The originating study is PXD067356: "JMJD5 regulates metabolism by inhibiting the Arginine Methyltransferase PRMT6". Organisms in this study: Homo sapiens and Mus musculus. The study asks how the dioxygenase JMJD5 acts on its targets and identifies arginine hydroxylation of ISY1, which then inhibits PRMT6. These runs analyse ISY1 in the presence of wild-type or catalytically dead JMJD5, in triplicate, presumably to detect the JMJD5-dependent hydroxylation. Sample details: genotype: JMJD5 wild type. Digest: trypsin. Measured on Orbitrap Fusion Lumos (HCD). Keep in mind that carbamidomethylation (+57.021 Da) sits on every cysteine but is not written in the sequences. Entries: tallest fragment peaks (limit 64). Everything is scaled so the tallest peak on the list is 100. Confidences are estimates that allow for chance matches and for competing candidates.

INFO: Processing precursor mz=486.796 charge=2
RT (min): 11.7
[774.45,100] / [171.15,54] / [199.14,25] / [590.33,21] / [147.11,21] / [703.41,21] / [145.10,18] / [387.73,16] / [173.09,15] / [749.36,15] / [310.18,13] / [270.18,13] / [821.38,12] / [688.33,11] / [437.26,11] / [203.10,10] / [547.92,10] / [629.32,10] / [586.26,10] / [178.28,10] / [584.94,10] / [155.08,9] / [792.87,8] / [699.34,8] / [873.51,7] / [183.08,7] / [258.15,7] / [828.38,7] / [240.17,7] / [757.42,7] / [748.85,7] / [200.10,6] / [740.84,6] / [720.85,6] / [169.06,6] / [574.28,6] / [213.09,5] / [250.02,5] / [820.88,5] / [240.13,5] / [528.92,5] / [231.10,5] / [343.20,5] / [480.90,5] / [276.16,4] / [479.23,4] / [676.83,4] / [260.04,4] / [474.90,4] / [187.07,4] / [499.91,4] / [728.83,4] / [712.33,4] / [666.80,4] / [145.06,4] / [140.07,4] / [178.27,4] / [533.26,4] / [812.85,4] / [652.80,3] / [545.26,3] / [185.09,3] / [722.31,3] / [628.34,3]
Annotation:
- y1, 147.11
- y5, 590.33
- y6, 703.41
- y7, 774.45
- y7^2+, 387.73
- y8, 873.51
- y8^2+, 437.26
- b2, 199.14
- b3, 270.18
- y6-H2O^2+, 343.20
- y7-NH3, 757.42
- a2, 171.15
Leading candidate: VVALSNNKK [99%]
Mods: none
Chemical formula: C42H77N13O13
Theoretical neutral mass: 971.5764 Da
Intensity explained: 47%
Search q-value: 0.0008
Observed mass: 971.577 Da